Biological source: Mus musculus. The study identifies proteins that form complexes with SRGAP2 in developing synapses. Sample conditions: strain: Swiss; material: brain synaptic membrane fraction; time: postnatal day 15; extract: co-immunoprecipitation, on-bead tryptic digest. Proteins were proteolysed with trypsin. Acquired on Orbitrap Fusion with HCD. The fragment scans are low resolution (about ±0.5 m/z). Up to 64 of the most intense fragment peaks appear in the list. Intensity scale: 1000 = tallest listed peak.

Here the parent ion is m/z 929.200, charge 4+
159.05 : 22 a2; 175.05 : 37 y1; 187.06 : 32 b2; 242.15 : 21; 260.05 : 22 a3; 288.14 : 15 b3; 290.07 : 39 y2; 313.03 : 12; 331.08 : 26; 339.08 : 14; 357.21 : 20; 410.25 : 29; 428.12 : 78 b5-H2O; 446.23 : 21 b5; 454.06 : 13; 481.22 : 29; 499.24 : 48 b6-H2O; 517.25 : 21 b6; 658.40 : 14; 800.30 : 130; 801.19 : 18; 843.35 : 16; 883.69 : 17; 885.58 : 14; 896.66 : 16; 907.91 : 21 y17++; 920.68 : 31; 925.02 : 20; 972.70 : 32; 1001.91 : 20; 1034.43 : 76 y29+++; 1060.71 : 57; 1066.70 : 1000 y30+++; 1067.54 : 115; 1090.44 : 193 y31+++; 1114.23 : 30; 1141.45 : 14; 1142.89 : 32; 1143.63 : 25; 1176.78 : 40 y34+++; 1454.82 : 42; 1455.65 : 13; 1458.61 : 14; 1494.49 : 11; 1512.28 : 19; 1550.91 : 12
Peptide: SVTSAAPPSPATTHQHSLEEPSNGIRESAPSGKDDR (prob. 0.90)
PTMs: none
Theoretical neutral mass: 3712.7677 Da
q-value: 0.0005
Protein's organism: Mus musculus
Precursor neutral mass: 3712.771 Da
Stretches of unproven order: S1-V2, S4-A5, P8-E19, E20-D34